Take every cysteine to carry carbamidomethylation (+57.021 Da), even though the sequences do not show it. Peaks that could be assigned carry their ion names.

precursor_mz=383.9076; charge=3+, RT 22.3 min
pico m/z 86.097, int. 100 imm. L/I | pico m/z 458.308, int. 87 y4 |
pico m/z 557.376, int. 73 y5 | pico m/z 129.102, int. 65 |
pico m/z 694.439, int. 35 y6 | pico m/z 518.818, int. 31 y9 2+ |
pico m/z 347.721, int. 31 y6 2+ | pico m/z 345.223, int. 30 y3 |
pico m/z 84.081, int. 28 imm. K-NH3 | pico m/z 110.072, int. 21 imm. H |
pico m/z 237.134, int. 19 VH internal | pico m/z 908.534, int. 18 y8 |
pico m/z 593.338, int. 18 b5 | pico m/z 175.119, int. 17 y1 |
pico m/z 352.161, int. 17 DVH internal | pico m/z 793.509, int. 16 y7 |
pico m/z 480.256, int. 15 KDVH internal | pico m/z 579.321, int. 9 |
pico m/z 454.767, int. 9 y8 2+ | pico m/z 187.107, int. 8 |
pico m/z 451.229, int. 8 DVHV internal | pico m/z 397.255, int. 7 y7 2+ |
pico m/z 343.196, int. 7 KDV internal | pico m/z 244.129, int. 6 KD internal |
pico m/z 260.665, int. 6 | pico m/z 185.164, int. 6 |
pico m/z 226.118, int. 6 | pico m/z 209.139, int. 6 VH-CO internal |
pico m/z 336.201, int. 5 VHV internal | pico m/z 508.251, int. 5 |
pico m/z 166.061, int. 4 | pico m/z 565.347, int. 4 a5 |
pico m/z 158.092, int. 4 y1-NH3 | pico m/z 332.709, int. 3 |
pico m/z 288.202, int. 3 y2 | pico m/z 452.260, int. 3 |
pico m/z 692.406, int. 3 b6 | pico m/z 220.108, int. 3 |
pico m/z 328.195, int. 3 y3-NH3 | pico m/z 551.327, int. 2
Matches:
1) IKDVHVIGIR [0.99]
Modifications: none | Formula: C52H92N16O13 | Species: Sordaria macrospora | Observed mass: 1148.701 Da

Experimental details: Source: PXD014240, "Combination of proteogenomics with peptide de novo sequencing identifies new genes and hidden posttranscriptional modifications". The sample was taken from Sordaria macrospora. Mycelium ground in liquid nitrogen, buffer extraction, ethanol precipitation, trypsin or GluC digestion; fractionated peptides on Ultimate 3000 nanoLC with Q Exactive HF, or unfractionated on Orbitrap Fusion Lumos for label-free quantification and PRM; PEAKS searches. Conditions of this sample: strain: R19027 (wild type); genotype: wild type; genome: PRJNA391581; material: mycelium; time: 7 days; medium: BMM liquid medium; method: trypsin digestion, pH 8. The protease here was trypsin.